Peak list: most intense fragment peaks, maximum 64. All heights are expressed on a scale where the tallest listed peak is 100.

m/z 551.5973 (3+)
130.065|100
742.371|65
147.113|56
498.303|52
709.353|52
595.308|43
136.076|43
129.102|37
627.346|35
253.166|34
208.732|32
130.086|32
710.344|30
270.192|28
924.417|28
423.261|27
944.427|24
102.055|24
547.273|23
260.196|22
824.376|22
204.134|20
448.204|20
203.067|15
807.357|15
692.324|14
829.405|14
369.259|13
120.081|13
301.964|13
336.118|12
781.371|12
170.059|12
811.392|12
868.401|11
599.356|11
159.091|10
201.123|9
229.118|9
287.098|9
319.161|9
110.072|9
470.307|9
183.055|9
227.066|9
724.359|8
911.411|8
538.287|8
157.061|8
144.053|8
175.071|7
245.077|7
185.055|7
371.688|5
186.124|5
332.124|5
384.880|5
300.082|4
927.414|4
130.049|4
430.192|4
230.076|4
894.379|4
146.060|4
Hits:
* LRVEEDSDNGDYLK (0.99)
Mods: none; Matched intensity: 66%; Bonds covered: 12 of 13; Residues the ladder does not order: L1-R2
What each peak is:
130.065|100 <unassigned>
742.371|65 <b6>
147.113|56 <y1>
498.303|52 <b4>
709.353|52 <y6>
595.308|43 <y5>
136.076|43 <imm Y>
129.102|37 <y1-H2O>
627.346|35 <b5>
253.166|34 <b2-NH3>
208.732|32 <unassigned>
130.086|32 <y1-NH3>
710.344|30 <unassigned>
270.192|28 <b2>
924.417|28 <unassigned>
423.261|27 <y3>
944.427|24 <b8>
102.055|24 <imm E>
547.273|23 <unassigned>
260.196|22 <y2>
824.376|22 <y7>
204.134|20 <unassigned>
448.204|20 <unassigned>
203.067|15 <DS internal>
807.357|15 <y7-NH3>
692.324|14 <y6-NH3>
829.405|14 <b7>
369.259|13 <b3>
120.081|13 <unassigned>
301.964|13 <unassigned>
336.118|12 <GDY internal>
781.371|12 <unassigned>
170.059|12 <unassigned>
811.392|12 <b7-H2O>
868.401|11 <unassigned>
599.356|11 <unassigned>
159.091|10 <unassigned>
201.123|9 <VE-CO internal>
229.118|9 <VE internal>
287.098|9 <DNG internal>
319.161|9 <unassigned>
110.072|9 <unassigned>
470.307|9 <a4>
183.055|9 <unassigned>
227.066|9 <ED-H2O internal>
724.359|8 <b6-H2O>
911.411|8 <y8>
538.287|8 <y4>
157.061|8 <unassigned>
144.053|8 <unassigned>
175.071|7 <DS-CO internal>
245.077|7 <ED internal>
185.055|7 <DS-H2O internal>
371.688|5 <b6^2>
186.124|5 <unassigned>
332.124|5 <unassigned>
384.880|5 <unassigned>
300.082|4 <unassigned>
927.414|4 <b8-NH3>
130.049|4 <unassigned>
430.192|4 <unassigned>
230.076|4 <DN internal>
894.379|4 <y8-NH3>
146.060|4 <unassigned>

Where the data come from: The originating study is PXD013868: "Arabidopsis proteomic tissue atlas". Species: Arabidopsis thaliana. The protein sample was treated with trypsin for digestion. Peptides were fragmented with HCD and the spectra were recorded on Q Exactive HF.